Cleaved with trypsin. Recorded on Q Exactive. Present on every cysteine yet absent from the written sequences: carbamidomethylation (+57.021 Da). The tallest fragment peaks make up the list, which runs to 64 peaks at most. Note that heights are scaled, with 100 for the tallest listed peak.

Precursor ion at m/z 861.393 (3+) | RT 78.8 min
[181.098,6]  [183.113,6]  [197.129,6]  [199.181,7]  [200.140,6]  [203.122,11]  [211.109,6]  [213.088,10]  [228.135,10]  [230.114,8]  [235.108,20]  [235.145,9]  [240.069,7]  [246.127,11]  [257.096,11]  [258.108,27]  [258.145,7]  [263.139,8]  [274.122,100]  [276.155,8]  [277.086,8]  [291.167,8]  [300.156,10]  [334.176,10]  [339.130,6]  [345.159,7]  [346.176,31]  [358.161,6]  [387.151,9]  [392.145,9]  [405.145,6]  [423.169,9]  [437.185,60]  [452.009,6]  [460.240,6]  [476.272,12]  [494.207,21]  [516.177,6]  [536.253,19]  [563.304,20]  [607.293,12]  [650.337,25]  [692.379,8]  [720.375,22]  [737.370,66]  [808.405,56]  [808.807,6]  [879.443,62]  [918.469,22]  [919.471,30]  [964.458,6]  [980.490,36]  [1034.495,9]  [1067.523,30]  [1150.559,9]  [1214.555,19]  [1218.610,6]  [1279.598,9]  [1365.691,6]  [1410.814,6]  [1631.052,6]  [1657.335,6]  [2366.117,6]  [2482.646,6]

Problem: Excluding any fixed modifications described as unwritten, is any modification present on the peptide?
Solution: Yes, the peptide is modified: oxidation on M12.

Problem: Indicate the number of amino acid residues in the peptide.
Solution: A total of 23 residues.

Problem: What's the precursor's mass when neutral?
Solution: 2581.157 Da, calculated as (m/z − 1.00728) × 3.

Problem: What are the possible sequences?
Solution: LCYVALDFEQEM(ox)STAASSSSLEK (secure)

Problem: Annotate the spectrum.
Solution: 276.155: y2, 476.272: y4, 563.304: y5, 650.337: y6, 737.370: y7, 808.405: y8, 879.443: y9, 980.490: y10, 1067.523: y11, 1214.555: y12, 274.122: b2, 437.185: b3, 536.253: b4, 607.293: b5, 720.375: b6, 258.145: y2-H2O, 1150.559: y12-CH4SO, 1279.598: y13-CH4SO, 964.458: b8-H2O, 246.127: a2, 692.379: a6, 230.114: int AAS, 235.145: int YV-CO, 258.108: int EQ, 263.139: int YV, 277.086: int EM(ox), 300.156: int ALD, 334.176: int YVA, 387.151: int EQE, 392.145: int DFE, 405.145: int QEM(ox), 423.169: int CYV, 494.207: int CYVA

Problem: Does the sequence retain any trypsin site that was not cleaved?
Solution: Count: 0.

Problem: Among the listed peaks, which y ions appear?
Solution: y2, y4, y5, y6, y7, y8, y9, y10, y11 and y12.